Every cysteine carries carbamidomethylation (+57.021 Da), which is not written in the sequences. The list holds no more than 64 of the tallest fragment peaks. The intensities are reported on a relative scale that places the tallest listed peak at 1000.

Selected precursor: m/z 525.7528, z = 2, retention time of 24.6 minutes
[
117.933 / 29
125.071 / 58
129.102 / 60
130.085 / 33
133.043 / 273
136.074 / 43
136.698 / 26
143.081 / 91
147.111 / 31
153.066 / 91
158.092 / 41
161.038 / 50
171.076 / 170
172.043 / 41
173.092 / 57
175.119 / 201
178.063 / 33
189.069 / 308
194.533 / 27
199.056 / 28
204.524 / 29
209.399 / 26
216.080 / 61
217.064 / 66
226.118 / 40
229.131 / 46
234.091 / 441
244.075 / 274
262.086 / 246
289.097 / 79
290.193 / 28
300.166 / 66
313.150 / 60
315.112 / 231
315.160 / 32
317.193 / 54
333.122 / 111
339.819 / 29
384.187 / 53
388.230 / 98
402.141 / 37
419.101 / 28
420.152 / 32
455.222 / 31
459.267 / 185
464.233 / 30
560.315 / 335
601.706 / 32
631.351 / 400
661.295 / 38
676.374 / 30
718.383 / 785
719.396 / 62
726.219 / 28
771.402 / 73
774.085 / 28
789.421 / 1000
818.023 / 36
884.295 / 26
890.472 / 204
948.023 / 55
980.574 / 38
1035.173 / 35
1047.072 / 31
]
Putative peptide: CTASATAAAAR
ID confidence: 0.99
PTMs: only the fixed ones | Calculated monoisotopic mass: 1049.4924 Da | Share of listed intensity explained: 71% | Backbone bonds with an ion: 9 of 10 | Source protein: Mucin-5B (MUC5B, Q9HC84) | Order not fixed by the main ion series: none
Fragment matches: 133.043 = a1, 143.081 = int AA, 158.092 = y1-NH3, 173.092 = int TA, 175.119 = y1, 229.131 = y2-NH3, 234.091 = a2, 244.075 = b2-H2O, 262.086 = b2, 300.166 = y3-NH3, 315.112 = b3-H2O, 317.193 = y3, 333.122 = b3, 388.230 = y4, 402.141 = b4-H2O, 420.152 = b4, 459.267 = y5, 560.315 = y6, 631.351 = y7, 718.383 = y8, 789.421 = y9, 890.472 = y10

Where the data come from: The sample material stems from Homo sapiens. Fragment ions were generated by HCD.